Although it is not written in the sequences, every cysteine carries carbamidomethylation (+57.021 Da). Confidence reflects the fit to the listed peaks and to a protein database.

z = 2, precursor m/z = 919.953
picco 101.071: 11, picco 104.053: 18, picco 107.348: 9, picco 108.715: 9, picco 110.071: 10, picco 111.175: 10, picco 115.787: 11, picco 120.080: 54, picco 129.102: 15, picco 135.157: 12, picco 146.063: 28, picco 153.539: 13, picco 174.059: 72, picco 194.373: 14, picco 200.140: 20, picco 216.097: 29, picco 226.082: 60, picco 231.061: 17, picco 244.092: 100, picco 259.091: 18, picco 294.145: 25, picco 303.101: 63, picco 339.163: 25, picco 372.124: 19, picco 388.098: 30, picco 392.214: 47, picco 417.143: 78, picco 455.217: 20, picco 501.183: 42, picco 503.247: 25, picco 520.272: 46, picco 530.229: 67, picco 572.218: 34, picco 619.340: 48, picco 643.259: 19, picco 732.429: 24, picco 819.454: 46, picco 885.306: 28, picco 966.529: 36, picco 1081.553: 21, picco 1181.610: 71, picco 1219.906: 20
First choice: [Acetyl]-MENLQTNFSLVQGSTK
Confidence in the match: 99%
Observed mass: 1837.891 Da
Peak assignments: 101.071: imm. Q, 104.053: imm. M, 120.080: imm. F, 129.102: y1-H2O, 146.063: a1, 174.059: b1, 216.097: internal TN, 226.082: internal EN-H2O, 244.092: internal EN, 303.101: b2, 392.214: y4, 417.143: b3, 503.247: y5-NH3, 520.272: y5, 530.229: b4, 619.340: y6, 732.429: y7, 819.454: y8, 966.529: y9, 1181.610: y11

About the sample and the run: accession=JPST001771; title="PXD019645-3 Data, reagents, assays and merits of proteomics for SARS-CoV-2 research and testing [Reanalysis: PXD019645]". The sample: material: cells. Digestion: trypsin. Data acquired on Orbitrap Fusion Lumos.